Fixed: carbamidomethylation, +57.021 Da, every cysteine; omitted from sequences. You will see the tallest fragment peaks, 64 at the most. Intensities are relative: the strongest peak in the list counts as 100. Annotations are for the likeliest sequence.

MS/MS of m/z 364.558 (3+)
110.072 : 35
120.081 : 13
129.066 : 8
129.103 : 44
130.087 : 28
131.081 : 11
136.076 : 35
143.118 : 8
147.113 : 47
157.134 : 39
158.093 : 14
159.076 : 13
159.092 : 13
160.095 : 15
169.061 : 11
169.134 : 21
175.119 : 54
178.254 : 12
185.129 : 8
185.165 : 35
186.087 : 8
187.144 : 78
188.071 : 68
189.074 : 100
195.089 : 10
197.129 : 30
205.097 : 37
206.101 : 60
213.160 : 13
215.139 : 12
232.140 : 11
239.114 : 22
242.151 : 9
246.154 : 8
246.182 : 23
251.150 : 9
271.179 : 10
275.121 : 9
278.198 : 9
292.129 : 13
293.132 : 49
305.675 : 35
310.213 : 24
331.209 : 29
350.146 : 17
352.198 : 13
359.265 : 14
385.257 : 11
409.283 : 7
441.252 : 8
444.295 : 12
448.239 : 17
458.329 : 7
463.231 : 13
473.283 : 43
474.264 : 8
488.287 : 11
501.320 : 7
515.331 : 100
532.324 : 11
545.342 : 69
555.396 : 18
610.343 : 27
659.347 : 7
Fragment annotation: 147.113 [y1 +K]; 246.182 [y2 +V]; 359.265 [y3 +I]; 458.329 [y4 +V]; 555.396 [y5 +P]; 278.198 [y5²⁺]; 186.087 [b2 +GQ]; 473.283 [b9²⁺]; 129.103 [y1-H2O]; 130.087 [y1-NH3]; 169.061 [b2-NH3]; 158.093 [a2]; 110.072 [imm. H]
Peptide call: GQTHLPVIVK - 0.99
Mods: none
Elemental formula: C50H86N14O13
Calculated mass: 1090.6499 Da
Share of listed intensity explained: 19%
Bonds covered: 6 of 9
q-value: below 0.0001
Measured neutral mass: 1090.652 Da
Order taken from the database: G1-Q2, T3-L5

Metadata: Species sampled: Moorella thermoacetica ATCC 39073. Sample conditions: strain: ATCC 39073. Protease used: trypsin. The peptide ions were fragmented by HCD; the mass spectrometer was Orbitrap Fusion Lumos.